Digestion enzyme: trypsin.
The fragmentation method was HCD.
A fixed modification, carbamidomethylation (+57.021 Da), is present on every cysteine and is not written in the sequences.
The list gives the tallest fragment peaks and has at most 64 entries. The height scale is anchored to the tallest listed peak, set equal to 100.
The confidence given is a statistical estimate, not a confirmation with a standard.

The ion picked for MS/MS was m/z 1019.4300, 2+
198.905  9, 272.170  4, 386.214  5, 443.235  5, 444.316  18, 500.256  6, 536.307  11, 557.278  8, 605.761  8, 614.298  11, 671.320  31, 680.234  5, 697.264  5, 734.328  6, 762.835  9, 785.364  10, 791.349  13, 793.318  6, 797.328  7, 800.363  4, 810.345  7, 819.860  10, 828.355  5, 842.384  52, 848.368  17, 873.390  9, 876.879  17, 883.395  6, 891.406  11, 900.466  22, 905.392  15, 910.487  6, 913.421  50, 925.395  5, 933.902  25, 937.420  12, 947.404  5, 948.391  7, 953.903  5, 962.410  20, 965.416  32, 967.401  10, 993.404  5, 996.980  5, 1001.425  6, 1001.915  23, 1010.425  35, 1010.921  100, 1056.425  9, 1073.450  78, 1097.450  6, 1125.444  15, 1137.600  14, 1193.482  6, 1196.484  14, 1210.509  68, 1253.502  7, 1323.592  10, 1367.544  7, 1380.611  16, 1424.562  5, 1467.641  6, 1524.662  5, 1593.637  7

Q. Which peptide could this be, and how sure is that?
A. {"NGGGGGGGGSGLHCAGNGGGGGGGPR": "very high, 99%"}

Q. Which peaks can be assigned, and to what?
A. 1010.921 -> precursor-NH3++ | 1073.450 -> y13 | 1210.509 -> y14 | 842.384 -> y11 | 913.421 -> y12 | 1010.425 -> precursor-H2O++ | 965.416 -> b13 | 671.320 -> y9 | 933.902 -> y24++ | 962.410 -> y25++ | 876.879 -> y22++ | 848.368 -> y21++ | 1380.611 -> y16 | 1125.444 -> b14 | 905.392 -> y23++ | 1196.484 -> b15 | 791.349 -> y19++ | 937.420 -> a13 | 614.298 -> y8 | 1323.592 -> y15 | 819.860 -> y20++ | 785.364 -> y10 | 762.835 -> y18++ | 1056.425 -> y13-NH3 | 605.761 -> y14++ | 557.278 -> y7 | 948.391 -> b13-NH3 | 1367.544 -> b17 | 1253.502 -> b16 | 810.345 -> b12-H2O | 734.328 -> y17++ | 500.256 -> y6 | 1193.482 -> y14-NH3 | 1467.641 -> y17 | 1097.450 -> a14 | 828.355 -> b12 | 1424.562 -> b18 | 925.395 -> y24-NH3++ | 947.404 -> b13-H2O | 697.264 -> b11-H2O | 1524.662 -> y18 | 386.214 -> y4 | 953.903 -> y25-NH3++ | 443.235 -> y5 | 800.363 -> a12 | 272.170 -> y2